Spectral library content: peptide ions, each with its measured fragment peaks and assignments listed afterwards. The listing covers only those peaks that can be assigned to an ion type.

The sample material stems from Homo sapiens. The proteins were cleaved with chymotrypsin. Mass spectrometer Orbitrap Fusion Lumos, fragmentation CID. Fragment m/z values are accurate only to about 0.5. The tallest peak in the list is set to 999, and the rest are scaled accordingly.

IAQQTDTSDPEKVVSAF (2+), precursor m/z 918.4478
640.42 73 b6-NH3
707.43 151 b13++
757.12 523 b14++
800.37 177 b15++
836.19 999 b16++
876.56 197 y8
877.56 142 y8 isotope
960.46 276 b9
961.48 121 b9 isotope
1413.71 235 b13
1414.71 163 b13 isotope
1512.77 362 b14
1513.77 343 b14 isotope
Match confidence: 99%